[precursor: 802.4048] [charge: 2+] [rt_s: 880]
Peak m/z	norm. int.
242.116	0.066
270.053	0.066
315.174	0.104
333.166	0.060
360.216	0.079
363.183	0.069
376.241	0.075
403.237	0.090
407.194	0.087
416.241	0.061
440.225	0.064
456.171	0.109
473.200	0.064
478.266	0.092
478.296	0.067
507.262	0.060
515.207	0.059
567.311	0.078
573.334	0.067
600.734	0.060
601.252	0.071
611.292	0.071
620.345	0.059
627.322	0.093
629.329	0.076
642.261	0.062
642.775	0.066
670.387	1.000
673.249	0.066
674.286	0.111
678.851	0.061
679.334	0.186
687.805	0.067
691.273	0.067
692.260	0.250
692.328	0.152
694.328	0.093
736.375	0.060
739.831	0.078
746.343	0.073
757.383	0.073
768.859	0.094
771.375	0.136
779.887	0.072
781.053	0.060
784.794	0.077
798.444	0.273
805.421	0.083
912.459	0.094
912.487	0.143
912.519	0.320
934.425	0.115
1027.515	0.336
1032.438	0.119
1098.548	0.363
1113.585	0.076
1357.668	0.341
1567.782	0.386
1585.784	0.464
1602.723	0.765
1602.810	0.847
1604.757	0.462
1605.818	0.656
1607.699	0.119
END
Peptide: VFSTAADNQPAVDIR
Conf.: 99%
Next best: none found
Modified residues: none | Molecular formula: C69H110N20O24 | Theoretical neutral mass: 1602.8002 Da | Share of listed intensity explained: 29% | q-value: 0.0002 | From protein: Chaperone protein DnaK (dnaK, B2UKV6) | Neutral mass: 1602.795 Da | Specificity: one end was not made by the enzyme
Fragment assignments: 407.194 FSTA internal | 573.334 y5 | 670.387 y6 | 679.334 y13^2 | 692.328 b7 | 798.444 y7 | 912.487 y8 | 934.425 b9 | 1027.515 y9 | 1098.548 y10 | 1357.668 y13

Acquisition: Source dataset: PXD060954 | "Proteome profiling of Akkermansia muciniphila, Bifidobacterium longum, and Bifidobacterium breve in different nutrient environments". Sample organism: Akkermansia muciniphila ATCC BAA-835. The sample: strain: ATCC BAA-835; treatment: monoculture; medium: BHI base medium; material: cell pellet; time: 24 h. The digesting enzyme was trypsin. The peptides were measured on timsTOF Pro.